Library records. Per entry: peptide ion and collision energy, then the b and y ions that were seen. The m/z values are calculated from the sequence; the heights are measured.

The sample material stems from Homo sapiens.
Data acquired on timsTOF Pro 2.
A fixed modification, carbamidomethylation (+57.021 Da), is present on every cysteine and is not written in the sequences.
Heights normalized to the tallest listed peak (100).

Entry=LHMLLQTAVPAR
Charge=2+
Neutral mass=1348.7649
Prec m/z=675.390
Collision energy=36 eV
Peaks
[251.150,52](b2)  [343.209,48](y3)  [382.191,100](b3)  [442.277,36](y4)
[495.275,40](b4)  [513.314,62](y5)  [608.359,33](b5)  [614.362,40](y6)
[736.417,30](b6)  [742.421,23](y7)  [837.465,12](b7)  [855.505,40](y8)
[908.502,52](b8)  [968.589,21](y9)  [1099.629,92](y10)
//

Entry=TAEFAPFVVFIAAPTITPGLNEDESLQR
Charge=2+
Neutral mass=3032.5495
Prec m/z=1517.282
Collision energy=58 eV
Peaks
[416.262,51](y3)  [617.293,97](b6)  [747.363,93](y6)  [764.361,73](b7)
[863.430,89](b8)  [876.406,73](y7)  [962.498,55](b9)  [1109.567,68](b10)
[1160.554,68](y10)  [1222.651,100](b11)  [1257.607,66](y11)  [1293.688,69](b12)
[1358.655,76](y12)  [1364.725,70](b13)  [1669.839,28](y15)
//

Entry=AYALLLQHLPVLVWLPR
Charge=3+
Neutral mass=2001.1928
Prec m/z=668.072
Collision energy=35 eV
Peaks
[272.172,43](y2)  [306.145,46](b3)  [385.256,46](y3)  [419.229,39](b4)
[455.761,52](b8^2)  [490.308,65](y8^2)  [532.313,52](b5)  [560.829,100](b10^2)
[571.335,69](y4)  [610.364,53](b11^2)  [615.380,57](y10^2)  [670.404,58](y5)
[679.409,36](y11^2)  [735.951,44](y12^2)  [773.456,6](b7)  [783.488,94](y6)
[792.493,43](y13^2)  [849.035,33](y14^2)  [882.556,19](y7)  [884.553,41](y15^2)
[910.515,41](b8)  [914.548,56](b16^2)  [966.085,33](y16^2)  [979.609,51](y8)
[1023.599,24](b9)  [1092.693,18](y9)  [1219.720,22](b11)  [1229.752,31](y10)
[1332.804,25](b12)  [1357.810,5](y11)  [1431.872,26](b13)
//

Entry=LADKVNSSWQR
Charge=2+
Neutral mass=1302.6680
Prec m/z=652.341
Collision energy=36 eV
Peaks
[303.178,24](y2)  [428.250,25](b4)  [489.257,21](y3)  [527.319,37](b5)
[576.289,15](y4)  [641.362,24](b6)  [663.321,23](y5)  [728.394,22](b7)
[777.364,100](y6)  [815.426,15](b8)  [876.432,45](y7)  [1004.527,3](y8)
[1119.554,10](y9)  [1129.564,22](b10)  [1190.591,14](y10)
//